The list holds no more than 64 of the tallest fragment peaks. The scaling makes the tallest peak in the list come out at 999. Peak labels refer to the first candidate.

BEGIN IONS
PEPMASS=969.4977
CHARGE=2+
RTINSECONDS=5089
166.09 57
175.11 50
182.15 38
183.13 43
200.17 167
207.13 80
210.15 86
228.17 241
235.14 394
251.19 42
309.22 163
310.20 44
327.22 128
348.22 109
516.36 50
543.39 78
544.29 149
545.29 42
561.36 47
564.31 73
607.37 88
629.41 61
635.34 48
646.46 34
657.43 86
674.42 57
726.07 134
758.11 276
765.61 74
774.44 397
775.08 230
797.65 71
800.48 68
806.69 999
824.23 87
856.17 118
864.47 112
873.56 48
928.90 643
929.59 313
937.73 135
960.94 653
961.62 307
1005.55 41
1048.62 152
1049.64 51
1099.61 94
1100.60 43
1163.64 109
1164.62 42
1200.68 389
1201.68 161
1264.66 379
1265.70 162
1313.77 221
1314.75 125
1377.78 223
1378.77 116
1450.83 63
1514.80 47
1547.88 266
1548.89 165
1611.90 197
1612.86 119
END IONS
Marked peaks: 175.11: y1; 607.37: y4; 864.47: y6; 1048.62: y8; 1163.64: y9; 1264.66: y10; 1377.78: y11; 1514.80: y12; 758.11: y12++; 1611.90: y13; 806.69: y13++; 856.17: y14++; 228.17: b2; 327.22: b3; 561.36: b5; 674.42: b6; 961.62: b9; 797.65: y13-H2O++; 210.15: b2-H2O; 309.22: b3-H2O; 543.39: b5-H2O; 544.29: b5-NH3; 657.43: b6-NH3; 873.56: b8-NH3; 1313.77: b12-H2O; 200.17: a2; 646.46: a6; 960.94: prec-H2O++; 545.29: b5-NH3 13C; 1049.64: y8 13C; 1164.62: y9 13C; 1265.70: y10 13C; 1378.77: y11 13C; 1612.86: y13 13C
Proposed sequence: QVVPHITDAIQEWVM[+15.9949]R
Posterior probability: 85%
Could also be: QVVPHITDAIQEW[+15.9949]VMR - 15%
Too few site-determining ions to place the modification firmly.
Mods: oxidation on M15
Precursor mass error: -1.1 ppm
Explained intensity: 57%
Bond coverage: 11 of 15
Organism: Homo sapiens
Neutral mass: 1936.981 Da
Peptide ends: one end was not made by the enzyme

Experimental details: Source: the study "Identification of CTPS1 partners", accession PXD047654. Biological source: Homo sapiens. Sample details: strain: HEK293T; material: cells; extract: GFP-Trap immunoprecipitate, on-bead tryptic digest. The digest was prepared with trypsin. Instrument: Orbitrap Fusion; fragmentation: HCD. Fragment tolerance: 0.5 m/z.